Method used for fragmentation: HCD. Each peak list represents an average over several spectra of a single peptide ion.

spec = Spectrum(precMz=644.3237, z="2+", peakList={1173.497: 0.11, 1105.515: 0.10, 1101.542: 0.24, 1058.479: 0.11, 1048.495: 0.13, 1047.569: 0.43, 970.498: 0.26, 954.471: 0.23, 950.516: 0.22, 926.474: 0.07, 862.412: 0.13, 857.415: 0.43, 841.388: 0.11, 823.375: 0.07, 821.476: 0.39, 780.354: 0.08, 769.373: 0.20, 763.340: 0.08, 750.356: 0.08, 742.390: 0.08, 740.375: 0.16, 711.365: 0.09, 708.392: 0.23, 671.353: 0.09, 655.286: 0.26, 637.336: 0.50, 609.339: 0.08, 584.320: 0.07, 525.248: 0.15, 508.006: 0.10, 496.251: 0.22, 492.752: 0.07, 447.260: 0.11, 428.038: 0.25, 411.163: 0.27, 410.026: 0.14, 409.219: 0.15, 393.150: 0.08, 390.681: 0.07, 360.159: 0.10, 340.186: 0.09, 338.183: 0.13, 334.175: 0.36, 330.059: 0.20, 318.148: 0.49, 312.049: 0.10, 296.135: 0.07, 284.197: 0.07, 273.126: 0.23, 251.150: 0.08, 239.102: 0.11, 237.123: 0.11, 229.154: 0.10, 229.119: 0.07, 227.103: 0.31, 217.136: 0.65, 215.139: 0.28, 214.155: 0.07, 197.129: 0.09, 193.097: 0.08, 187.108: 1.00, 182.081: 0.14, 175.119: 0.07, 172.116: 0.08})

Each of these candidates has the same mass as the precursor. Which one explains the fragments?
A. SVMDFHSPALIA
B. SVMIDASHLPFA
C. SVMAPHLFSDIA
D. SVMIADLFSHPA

The answer is B. Count the b and y ions that match: 5 for A, 13 for B, 4 for C and 6 for D.

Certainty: high
Assignments: 187.108 = b2 | 237.123 = y2 | 296.135 = int ASH | 318.148 = b3 | 334.175 = y3 | 338.183 = int SHL | 360.159 = int MID | 409.219 = int ASHL | 411.163 = int DASH | 447.260 = y4 | 584.320 = y5 | 671.353 = y6 | 742.390 = y7 | 823.375 = b8-H2O | 841.388 = b8 | 857.415 = y8 | 926.474 = a9 | 954.471 = b9 | 970.498 = y9 | 1101.542 = y10